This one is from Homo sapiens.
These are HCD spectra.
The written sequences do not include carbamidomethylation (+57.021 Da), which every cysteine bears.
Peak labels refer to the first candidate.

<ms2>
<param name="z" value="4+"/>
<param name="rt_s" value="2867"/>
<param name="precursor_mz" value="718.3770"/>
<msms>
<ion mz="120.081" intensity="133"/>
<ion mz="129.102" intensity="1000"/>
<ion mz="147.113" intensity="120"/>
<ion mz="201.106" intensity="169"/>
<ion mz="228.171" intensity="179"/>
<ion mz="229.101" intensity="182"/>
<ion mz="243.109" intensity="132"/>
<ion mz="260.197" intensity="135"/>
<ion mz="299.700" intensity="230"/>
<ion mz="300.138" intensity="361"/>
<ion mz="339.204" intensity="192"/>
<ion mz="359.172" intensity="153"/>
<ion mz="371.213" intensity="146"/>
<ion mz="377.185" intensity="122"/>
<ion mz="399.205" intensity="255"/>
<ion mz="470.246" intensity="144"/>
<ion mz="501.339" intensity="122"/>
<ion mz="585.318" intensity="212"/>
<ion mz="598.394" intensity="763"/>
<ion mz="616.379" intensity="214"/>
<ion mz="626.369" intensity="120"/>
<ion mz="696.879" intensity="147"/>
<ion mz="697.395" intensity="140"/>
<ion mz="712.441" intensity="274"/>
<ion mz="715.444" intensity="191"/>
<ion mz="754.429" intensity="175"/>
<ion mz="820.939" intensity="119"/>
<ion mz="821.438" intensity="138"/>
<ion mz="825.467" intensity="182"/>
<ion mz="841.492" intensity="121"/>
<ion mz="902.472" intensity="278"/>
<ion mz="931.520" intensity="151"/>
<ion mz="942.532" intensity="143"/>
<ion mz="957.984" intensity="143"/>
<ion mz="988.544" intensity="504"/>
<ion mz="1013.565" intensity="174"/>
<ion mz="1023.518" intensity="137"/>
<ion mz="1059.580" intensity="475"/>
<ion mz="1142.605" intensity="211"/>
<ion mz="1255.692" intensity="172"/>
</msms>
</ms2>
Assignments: 120.081 = immonium F, 129.102 = y1-H2O, 147.113 = y1, 201.106 = internal-PM-CO, 228.171 = b2, 229.101 = internal-PM, 243.109 = internal-NQ, 260.197 = y2, 299.700 = y6(2+), 300.138 = internal-PMA, 339.204 = internal-PGAL, 399.205 = internal-PMAV, 470.246 = internal-PMAVA, 501.339 = y5, 598.394 = y6, 626.369 = b6, 696.879 = y13(2+), 712.441 = y7, 754.429 = b8, 820.939 = y15(2+), 821.438 = y15(2+) iso1, 825.467 = b9, 902.472 = y16(2+), 942.532 = y9, 957.984 = y17-NH3(2+), 1013.565 = y10, 1023.518 = y18(2+), 1142.605 = y11, 1255.692 = y12
Best candidate: VKPMAVAGANQYTFHLEATENPGALIK
Probability: 99%
Precursor mass error: -0.3 ppm; From protein: Ribulose-phosphate 3-epimerase (RPE, Q96AT9); Residues: 80-106; Organism: Homo sapiens; Order not shown by the fragments: V1-K2, P3-V6, A7-G8, N10-Q11, T13-F14, T19-E20, G23-L25